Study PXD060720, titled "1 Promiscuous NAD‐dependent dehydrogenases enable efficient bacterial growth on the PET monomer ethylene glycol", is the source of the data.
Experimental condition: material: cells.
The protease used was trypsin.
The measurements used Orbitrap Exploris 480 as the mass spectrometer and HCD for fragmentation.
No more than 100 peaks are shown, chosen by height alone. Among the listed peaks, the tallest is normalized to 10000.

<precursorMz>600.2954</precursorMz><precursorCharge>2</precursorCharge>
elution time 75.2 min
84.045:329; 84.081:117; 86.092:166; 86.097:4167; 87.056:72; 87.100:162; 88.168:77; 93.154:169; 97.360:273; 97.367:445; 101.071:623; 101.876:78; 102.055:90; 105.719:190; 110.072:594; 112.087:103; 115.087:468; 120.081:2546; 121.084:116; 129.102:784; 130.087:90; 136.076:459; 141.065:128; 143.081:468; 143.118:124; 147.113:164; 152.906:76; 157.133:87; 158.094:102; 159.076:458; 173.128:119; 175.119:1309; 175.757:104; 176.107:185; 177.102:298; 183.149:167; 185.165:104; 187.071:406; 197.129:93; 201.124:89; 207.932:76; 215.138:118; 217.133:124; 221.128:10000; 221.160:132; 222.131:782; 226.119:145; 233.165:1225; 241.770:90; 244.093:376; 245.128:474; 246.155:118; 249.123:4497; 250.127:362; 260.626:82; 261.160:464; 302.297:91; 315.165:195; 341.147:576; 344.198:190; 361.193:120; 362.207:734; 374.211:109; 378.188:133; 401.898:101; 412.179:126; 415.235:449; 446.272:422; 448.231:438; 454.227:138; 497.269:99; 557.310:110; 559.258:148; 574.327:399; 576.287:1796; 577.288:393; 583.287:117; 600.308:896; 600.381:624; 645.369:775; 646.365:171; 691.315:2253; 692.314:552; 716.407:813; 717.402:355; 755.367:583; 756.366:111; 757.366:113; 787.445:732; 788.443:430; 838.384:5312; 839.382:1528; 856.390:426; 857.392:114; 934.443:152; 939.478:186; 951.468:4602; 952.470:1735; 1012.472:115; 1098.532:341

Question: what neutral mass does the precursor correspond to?
Neutral mass: 1198.576 Da; formula: (m/z − 1.00728) × 2.

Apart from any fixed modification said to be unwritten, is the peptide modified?
No.

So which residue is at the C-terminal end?
Arginine, i.e. R.

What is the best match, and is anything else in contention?
TFLFDQSWR [99%]

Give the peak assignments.
Imm-Q-NH3: 84.045
Imm-L/I: 86.097
Imm-L/I iso1: 87.100
Imm-Q: 101.071
Imm-R-NH3: 112.087
Imm-F: 120.081
Imm-F iso1: 121.084
y1-NH3: 158.094
y1: 175.119
a2: 221.128
a2 iso1: 222.131
int(FL-CO): 233.165
int(DQ): 244.093
b2: 249.123
b2 iso1: 250.127
int(FL): 261.160
b3-H2O: 344.198
b3: 362.207
y3: 448.231
y4-NH3: 559.258
y4: 576.287
y4 iso1: 577.288
y5: 691.315
y5 iso1: 692.314
y6: 838.384
y6 iso1: 839.382
y7-NH3: 934.443
y7: 951.468
y7 iso1: 952.470
y8: 1098.532
Probable second peptide in the scan: AAPFVAPQDLAAAQSLAR (3+), giving b2 143.081, y2 246.155, y4 446.272, b6 557.310, y5 574.327, y6 645.369, y7 716.407, y8 787.445